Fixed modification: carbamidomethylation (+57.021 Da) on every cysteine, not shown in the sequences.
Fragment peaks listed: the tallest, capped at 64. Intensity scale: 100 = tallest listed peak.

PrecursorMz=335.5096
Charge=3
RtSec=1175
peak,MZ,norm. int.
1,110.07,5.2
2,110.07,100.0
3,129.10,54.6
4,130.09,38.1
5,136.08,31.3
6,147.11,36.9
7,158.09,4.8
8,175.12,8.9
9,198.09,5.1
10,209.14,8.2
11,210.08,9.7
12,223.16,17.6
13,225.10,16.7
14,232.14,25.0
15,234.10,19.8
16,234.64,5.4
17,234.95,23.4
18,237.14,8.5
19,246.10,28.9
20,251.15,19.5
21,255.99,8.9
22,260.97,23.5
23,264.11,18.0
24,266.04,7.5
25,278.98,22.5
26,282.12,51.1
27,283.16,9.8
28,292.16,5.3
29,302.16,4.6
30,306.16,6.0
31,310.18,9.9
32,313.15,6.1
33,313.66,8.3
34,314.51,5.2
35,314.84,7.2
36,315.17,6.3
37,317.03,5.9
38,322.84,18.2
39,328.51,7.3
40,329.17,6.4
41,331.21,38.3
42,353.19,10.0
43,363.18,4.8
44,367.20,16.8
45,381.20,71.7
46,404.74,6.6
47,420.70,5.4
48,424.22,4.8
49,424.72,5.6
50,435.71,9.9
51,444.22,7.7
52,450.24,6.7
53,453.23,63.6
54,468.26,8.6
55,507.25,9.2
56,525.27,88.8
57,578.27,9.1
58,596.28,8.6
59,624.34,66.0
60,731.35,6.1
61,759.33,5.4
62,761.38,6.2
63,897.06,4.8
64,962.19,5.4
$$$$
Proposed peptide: VGSHVGTGYK
Chance of being right: 0.99
Runners-up: none
Modified residues: none; Elemental formula: C44H69N13O14; Theoretical neutral mass: 1003.5087 Da; Error: -1.7 ppm; Bond coverage: 8 of 9
What each peak is: [(110.07, "immonium H"), (129.10, "a2"), (130.09, "y1-NH3"), (136.08, "immonium Y"), (147.11, "y1"), (209.14, "int HV-CO"), (225.10, "int SH"), (237.14, "int HV"), (264.11, "int GSH-H2O"), (282.12, "int GSH"), (310.18, "y2"), (315.17, "int VGTG"), (363.18, "b4-H2O"), (367.20, "y3"), (381.20, "y7 2+"), (420.70, "b9-H2O 2+"), (424.72, "y8 2+"), (444.22, "y9-H2O 2+"), (450.24, "y4-H2O"), (453.23, "y9 2+"), (507.25, "y5-H2O"), (525.27, "y5"), (624.34, "y6")]

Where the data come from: Species of origin: Homo sapiens. Digestion enzyme: trypsin. Tandem mass spectra were obtained by HCD.